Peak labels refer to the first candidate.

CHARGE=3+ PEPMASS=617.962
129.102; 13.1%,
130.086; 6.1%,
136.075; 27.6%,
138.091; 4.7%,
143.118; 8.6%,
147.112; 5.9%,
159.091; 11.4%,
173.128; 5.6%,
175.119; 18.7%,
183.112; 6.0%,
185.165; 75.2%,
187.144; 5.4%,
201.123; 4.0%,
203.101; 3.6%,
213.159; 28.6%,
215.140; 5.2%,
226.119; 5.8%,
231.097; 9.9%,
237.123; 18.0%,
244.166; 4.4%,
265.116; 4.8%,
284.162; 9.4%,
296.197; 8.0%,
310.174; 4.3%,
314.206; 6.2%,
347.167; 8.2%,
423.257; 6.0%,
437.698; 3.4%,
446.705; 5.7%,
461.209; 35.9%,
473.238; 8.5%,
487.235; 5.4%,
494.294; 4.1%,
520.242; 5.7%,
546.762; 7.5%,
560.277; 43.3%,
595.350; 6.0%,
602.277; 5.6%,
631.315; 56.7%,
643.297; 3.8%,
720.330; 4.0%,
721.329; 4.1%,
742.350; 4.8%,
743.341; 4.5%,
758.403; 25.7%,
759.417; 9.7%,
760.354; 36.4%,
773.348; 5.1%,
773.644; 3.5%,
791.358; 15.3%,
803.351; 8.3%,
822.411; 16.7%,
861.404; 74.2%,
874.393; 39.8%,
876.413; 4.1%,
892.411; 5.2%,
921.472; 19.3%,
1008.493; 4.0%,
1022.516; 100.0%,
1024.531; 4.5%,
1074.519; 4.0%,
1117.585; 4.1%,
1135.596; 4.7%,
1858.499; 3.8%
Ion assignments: no assignments
Candidate peptides: unknown

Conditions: This sample is of Flavobacterium johnsoniae origin. Experimental condition: strain: CJ1827 (streptomycin-resistant derivative of ATCC 17061); material: cell lysate; medium: Casitone Yeast Extract (CYE); extract: anti-GFP co-immunoprecipitation after DSSO cross-linking. Proteolysis: trypsin. The instrument used was Q Exactive Plus. Fragment peaks have been charge-reduced to 1+ wherever their charge could be determined.